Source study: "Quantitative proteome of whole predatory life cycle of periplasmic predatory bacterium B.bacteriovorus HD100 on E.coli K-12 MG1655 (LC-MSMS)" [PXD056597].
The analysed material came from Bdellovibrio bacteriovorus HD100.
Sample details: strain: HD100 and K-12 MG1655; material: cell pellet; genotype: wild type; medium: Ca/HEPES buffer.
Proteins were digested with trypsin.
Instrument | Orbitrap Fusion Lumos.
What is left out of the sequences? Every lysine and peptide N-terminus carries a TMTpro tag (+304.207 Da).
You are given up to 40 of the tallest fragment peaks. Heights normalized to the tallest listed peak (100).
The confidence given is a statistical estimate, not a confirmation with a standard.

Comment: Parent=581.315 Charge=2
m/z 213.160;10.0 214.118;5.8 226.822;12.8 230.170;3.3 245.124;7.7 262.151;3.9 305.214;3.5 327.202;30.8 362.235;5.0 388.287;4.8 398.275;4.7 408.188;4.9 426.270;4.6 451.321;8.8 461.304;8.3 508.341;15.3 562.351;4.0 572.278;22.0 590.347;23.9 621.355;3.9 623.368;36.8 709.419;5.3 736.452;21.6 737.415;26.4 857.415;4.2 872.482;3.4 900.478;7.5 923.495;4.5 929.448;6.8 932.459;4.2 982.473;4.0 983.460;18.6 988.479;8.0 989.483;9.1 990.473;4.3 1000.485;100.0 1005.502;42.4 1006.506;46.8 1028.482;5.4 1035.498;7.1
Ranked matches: {"GVEFYSR": 0.98}
Modifications: only the fixed ones
Molecular formula: C47[13C]7H81N11[15N]2O15
Cleavages seen: 5 of 6
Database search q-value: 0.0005
Protein: Activator of Hsp90 ATPase homologue 1/2-like C-terminal domain-containing protein (Bd3667, Q6MH87)
Species: Bdellovibrio bacteriovorus
Precursor neutral mass: 1160.615 Da
Fragment annotation:
m/z 213.160;10.0 [none] 214.118;5.8 [none] 226.822;12.8 [none] 230.170;3.3 [none] 245.124;7.7 [y2-NH3] 262.151;3.9 [y2] 305.214;3.5 [intact tag] 327.202;30.8 [none] 362.235;5.0 [b1] 388.287;4.8 [none] 398.275;4.7 [none] 408.188;4.9 [y3-NH3] 426.270;4.6 [none] 451.321;8.8 [none] 461.304;8.3 [b2] 508.341;15.3 [none] 562.351;4.0 [a3] 572.278;22.0 [y4] 590.347;23.9 [b3] 621.355;3.9 [none] 623.368;36.8 [none] 709.419;5.3 [a4] 736.452;21.6 [none] 737.415;26.4 [b4] 857.415;4.2 [none] 872.482;3.4 [a5] 900.478;7.5 [b5] 923.495;4.5 [none] 929.448;6.8 [none] 932.459;4.2 [none] 982.473;4.0 [none] 983.460;18.6 [none] 988.479;8.0 [none] 989.483;9.1 [none] 990.473;4.3 [none] 1000.485;100.0 [none] 1005.502;42.4 [none] 1006.506;46.8 [none] 1028.482;5.4 [none] 1035.498;7.1 [none]